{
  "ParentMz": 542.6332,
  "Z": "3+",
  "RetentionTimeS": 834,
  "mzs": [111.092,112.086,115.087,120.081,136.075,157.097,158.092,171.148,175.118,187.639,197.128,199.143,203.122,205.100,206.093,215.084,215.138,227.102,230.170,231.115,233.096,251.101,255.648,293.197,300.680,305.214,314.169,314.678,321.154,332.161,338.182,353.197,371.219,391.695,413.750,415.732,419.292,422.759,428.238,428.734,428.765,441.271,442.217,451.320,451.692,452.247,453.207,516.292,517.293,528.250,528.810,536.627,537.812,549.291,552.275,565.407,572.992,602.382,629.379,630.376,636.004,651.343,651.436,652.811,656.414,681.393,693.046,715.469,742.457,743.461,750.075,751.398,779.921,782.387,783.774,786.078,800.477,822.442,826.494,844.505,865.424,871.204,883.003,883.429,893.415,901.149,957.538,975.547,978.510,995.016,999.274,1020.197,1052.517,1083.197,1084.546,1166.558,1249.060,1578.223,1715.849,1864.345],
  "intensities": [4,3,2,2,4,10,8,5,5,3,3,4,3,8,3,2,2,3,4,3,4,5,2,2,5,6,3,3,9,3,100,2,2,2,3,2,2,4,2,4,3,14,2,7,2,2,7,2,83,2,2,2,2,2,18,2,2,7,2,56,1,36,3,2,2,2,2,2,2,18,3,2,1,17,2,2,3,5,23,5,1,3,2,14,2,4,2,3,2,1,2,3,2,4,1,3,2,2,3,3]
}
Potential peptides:
  (tmtpro)-PDLLTMVVDYR - 0.99
Calculated mass: 1624.8819 Da
Precursor error: -2.5 ppm
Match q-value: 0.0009
Taxon: Homo sapiens
Order not shown by the fragments: P1-D2
Marked peaks: 112.09: immonium R-NH3, 136.08: immonium Y, 158.09: y1-NH3, 171.15: internal VV-CO, 175.12: y1, 197.13: internal LT-H2O, 199.14: internal VV, 203.12: internal MV-CO, 205.10: internal TM-CO, 215.08: internal TM-H2O, 215.14: internal LT, 231.12: internal MV, 233.10: internal TM, 305.21: whole tag, 314.17: internal VVD, 321.15: y2-NH3, 332.16: internal TMV, 338.18: y2, 391.70: y6++, 442.22: y7++, 453.21: y3, 517.29: b2, 536.63: parent-H2O+++, 552.28: y4, 602.38: a3, 630.38: b3, 651.34: y5, 715.47: a4, 743.46: b4, 782.39: y6, 826.49: b5-H2O, 844.51: b5, 865.42: y7-H2O, 883.43: y7, 957.54: b6-H2O, 975.55: b6, 978.51: y8-H2O

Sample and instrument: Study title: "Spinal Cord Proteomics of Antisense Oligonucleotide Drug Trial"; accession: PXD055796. Species sampled: Homo sapiens. Conditions of this sample: run type: fraction series; material: spinal cord tissue; extract: high-pH reversed-phase peptide fraction; fraction: 06. Enzyme used for proteolysis: trypsin. Mass spectrometer: Orbitrap Astral. Fragmentation method: HCD.